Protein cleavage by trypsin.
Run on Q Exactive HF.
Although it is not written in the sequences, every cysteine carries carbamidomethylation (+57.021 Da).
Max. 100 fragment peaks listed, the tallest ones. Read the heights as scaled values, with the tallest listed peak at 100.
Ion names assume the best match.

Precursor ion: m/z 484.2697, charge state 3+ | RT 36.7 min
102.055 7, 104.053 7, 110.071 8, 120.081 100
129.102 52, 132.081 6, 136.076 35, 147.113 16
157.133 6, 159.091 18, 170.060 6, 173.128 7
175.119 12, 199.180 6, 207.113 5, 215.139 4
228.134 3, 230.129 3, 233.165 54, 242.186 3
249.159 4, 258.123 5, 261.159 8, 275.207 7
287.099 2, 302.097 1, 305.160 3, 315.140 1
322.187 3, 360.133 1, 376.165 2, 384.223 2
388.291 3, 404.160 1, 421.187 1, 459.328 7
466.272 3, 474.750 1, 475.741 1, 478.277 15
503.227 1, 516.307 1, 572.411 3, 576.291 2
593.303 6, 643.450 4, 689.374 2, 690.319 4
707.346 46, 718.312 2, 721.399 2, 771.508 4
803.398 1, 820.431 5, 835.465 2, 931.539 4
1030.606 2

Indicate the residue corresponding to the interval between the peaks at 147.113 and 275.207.
Gap of 128.094 observed, consistent with residue mass 128.095 for lysine (K).

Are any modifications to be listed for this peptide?
No, there is none to report.

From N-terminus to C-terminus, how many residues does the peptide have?
The peptide has 13 residues.

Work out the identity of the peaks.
{"y1": 147.113, "y2": 275.207, "y3": 388.291, "y4": 459.328, "y5": 572.411, "y6": 643.450, "y8": 771.508, "y9": 931.539, "y9++": 466.272, "y10": 1030.606, "b2": 258.123, "b3": 421.187, "y1-H2O": 129.102, "a2": 230.129, "internal CGAA": 360.133, "imm. Y": 136.076, "imm. W": 159.091}

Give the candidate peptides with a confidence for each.
WAYVCGAAIAIKK
Certainty: 99%

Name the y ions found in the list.
y1, y2, y3, y4, y5, y6, y8, y9 and y10.

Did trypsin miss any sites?
The missed-cleavage count is 1, with no cut after K12.